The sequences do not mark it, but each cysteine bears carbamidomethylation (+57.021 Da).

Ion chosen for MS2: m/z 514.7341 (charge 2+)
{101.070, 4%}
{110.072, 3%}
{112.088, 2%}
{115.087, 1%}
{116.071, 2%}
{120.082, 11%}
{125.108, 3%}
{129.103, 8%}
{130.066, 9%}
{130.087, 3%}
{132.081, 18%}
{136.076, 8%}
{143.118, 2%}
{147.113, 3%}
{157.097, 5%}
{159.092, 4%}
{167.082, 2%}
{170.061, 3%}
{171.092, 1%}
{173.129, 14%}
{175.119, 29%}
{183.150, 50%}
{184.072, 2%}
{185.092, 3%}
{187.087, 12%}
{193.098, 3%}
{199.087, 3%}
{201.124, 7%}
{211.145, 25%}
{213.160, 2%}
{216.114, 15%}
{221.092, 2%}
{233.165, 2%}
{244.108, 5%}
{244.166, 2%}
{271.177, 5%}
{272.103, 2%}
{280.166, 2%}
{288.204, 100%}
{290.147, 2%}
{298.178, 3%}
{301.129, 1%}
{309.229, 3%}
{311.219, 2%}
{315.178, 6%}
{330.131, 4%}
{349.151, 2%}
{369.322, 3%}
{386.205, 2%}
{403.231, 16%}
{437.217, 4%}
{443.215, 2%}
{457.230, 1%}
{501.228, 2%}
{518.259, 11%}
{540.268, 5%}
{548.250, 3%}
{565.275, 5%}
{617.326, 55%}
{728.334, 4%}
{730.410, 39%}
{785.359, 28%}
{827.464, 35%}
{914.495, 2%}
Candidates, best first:
1. GWGYQFDR - 99%
Mods: none
Monoisotopic mass: 1027.4512 Da
Matched intensity: 20%
Backbone bonds with an ion: 6 of 7
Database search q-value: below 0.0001
Source protein: phenylalanine--tRNA ligase (pheS, A0A0B7GVG9)
Protein positions: 342-349
Observed mass: 1027.454 Da
What each peak is:
{101.070, 4%} <immonium Q>
{110.072, 3%} <?>
{112.088, 2%} <immonium R-NH3>
{115.087, 1%} <?>
{116.071, 2%} <?>
{120.082, 11%} <immonium F>
{125.108, 3%} <?>
{129.103, 8%} <?>
{130.066, 9%} <?>
{130.087, 3%} <?>
{132.081, 18%} <?>
{136.076, 8%} <immonium Y>
{143.118, 2%} <?>
{147.113, 3%} <?>
{157.097, 5%} <?>
{159.092, 4%} <immonium W>
{167.082, 2%} <?>
{170.061, 3%} <?>
{171.092, 1%} <?>
{173.129, 14%} <?>
{175.119, 29%} <y1>
{183.150, 50%} <?>
{184.072, 2%} <?>
{185.092, 3%} <?>
{187.087, 12%} <?>
{193.098, 3%} <?>
{199.087, 3%} <?>
{201.124, 7%} <?>
{211.145, 25%} <?>
{213.160, 2%} <?>
{216.114, 15%} <a2>
{221.092, 2%} <?>
{233.165, 2%} <?>
{244.108, 5%} <b2>
{244.166, 2%} <?>
{271.177, 5%} <?>
{272.103, 2%} <?>
{280.166, 2%} <?>
{288.204, 100%} <?>
{290.147, 2%} <y2>
{298.178, 3%} <?>
{301.129, 1%} <b3>
{309.229, 3%} <?>
{311.219, 2%} <?>
{315.178, 6%} <?>
{330.131, 4%} <?>
{349.151, 2%} <?>
{369.322, 3%} <?>
{386.205, 2%} <?>
{403.231, 16%} <?>
{437.217, 4%} <y3>
{443.215, 2%} <?>
{457.230, 1%} <?>
{501.228, 2%} <?>
{518.259, 11%} <?>
{540.268, 5%} <?>
{548.250, 3%} <y4-NH3>
{565.275, 5%} <y4>
{617.326, 55%} <?>
{728.334, 4%} <y5>
{730.410, 39%} <?>
{785.359, 28%} <y6>
{827.464, 35%} <?>
{914.495, 2%} <?>
Probably mixed in: LSPLVDDIR, 2+, precursor 514.30. Ions: b2 (201.12), y2 (288.20), b3 (298.18), y3 (403.23), y4 (518.26), y5 (617.33), y6 (730.41), y7 (827.46), y8 (914.50)

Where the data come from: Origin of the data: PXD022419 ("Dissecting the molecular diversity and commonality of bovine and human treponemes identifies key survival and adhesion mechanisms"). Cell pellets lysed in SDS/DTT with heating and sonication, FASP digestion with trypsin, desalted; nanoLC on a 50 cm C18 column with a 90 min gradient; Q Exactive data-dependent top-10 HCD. Experimental condition: material: cell pellet. Digestion was done with trypsin. For these measurements the instrument was Q Exactive.